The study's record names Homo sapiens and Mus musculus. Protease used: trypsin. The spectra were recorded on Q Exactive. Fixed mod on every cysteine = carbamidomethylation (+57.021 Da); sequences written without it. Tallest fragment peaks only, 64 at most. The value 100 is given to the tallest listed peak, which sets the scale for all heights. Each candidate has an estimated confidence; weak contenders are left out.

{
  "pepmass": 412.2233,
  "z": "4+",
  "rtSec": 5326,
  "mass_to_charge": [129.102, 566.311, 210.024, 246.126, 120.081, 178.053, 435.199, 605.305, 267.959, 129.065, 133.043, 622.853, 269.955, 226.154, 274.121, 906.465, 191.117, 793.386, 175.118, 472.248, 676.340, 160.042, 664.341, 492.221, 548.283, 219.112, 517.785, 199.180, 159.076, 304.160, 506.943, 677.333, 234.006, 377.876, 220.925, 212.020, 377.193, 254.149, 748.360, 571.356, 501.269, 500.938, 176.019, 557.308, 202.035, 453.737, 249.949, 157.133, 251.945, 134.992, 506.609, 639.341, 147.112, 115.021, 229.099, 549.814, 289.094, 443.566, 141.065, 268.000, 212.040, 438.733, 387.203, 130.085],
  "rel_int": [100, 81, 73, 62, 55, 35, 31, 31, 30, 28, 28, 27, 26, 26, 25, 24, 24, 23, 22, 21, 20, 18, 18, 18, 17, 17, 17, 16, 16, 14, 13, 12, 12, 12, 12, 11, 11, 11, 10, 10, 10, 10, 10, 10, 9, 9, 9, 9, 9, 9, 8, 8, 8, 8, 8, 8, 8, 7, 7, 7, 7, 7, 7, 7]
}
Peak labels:
147.112 y1 +K
664.341 y5
793.386 y6 +E
906.465 y7 +I
453.737 y7++
517.785 y8++ +K
566.311 y9++ +P
377.876 y9+++
622.853 y10++ +L
506.609 y12+++ +CL
129.065 b2 +GA
289.094 b3 +C
129.102 y1-H2O
130.085 y1-NH3
557.308 y9-H2O++
387.203 CLL internal
133.043 imm(C(cam))
506.943 y12+++ M+1
Match: GACLLPKIETMREK
Match probability: 99%
Mods: only the fixed ones
Calculated monoisotopic mass: 1644.8691 Da
Share of listed intensity explained: 34%
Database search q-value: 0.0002
Observed mass: 1644.864 Da
Looks chimeric with: RLSDKGLKAELMER [z=4] - y1 175.118, y2 304.160, y3 435.199, b4 472.248, y4 548.283, y6 748.360